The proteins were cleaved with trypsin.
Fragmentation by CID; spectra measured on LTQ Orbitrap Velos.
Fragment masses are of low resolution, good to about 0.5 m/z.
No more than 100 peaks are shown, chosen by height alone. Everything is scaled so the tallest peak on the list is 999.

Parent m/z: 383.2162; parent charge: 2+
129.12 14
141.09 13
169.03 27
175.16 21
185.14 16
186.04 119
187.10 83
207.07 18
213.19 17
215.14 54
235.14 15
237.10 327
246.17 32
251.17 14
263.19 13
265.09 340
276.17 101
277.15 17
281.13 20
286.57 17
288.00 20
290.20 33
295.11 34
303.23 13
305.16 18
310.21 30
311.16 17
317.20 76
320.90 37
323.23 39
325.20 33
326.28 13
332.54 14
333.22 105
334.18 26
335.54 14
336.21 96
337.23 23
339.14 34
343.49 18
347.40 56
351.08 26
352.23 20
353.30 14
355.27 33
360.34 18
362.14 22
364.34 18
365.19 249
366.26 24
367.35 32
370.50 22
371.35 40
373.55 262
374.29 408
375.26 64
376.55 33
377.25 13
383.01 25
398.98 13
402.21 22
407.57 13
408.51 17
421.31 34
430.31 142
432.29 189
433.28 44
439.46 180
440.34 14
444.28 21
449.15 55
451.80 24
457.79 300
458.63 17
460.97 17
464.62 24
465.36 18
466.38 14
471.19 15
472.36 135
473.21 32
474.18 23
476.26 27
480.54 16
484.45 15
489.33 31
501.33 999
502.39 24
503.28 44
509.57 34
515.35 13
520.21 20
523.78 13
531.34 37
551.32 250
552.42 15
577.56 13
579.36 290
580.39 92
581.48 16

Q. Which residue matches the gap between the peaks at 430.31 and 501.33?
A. The spacing of 71.02 matches alanine (A), whose residue mass is 71.04.

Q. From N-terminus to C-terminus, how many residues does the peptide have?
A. 7 residues long.

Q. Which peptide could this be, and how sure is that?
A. TYALAAR [99%]

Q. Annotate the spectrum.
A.
y1: 175.16
a2: 237.10
y2: 246.17
b2: 265.09
y3: 317.20
b3: 336.21
p-H2O^2: 374.29
y4: 430.31
b4: 449.15
y5: 501.33